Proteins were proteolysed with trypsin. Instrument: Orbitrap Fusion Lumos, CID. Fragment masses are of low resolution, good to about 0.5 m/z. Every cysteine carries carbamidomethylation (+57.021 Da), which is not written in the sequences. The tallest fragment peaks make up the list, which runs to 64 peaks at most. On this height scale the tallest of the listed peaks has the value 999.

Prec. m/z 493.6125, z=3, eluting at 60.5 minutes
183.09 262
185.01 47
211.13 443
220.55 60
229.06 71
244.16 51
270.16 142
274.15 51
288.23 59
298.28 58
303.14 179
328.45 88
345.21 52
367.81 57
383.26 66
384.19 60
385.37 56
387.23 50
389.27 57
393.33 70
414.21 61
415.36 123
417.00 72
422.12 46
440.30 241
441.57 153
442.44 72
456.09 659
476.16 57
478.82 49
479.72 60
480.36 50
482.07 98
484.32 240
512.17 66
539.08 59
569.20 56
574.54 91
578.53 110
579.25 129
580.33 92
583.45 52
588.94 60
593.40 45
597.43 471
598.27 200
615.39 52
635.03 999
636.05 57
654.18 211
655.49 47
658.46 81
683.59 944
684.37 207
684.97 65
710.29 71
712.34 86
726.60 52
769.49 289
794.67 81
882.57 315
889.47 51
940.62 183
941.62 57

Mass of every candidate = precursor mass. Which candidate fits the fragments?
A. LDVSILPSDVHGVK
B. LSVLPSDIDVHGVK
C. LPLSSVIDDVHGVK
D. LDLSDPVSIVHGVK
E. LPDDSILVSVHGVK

C, sequence LPLSSVIDDVHGVK. b and y ions matched: 13 for A, 14 for B, 18 for C, 10 for D and 12 for E.

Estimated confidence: 0.99
Assignments:
- 303.14: y3
- 440.30: y4
- 270.16: y5^2+
- 654.18: y6
- 769.49: y7
- 882.57: y8
- 578.53: y11^2+
- 635.03: y12^2+
- 683.59: y13^2+
- 456.09: y13^3+
- 211.13: b2
- 597.43: b6
- 940.62: b9
- 588.94: b11^2+
- 393.33: b4-18
- 480.36: b5-18
- 579.25: b6-18
- 183.09: a2
- 598.27: b6 M+1
- 941.62: b9 M+1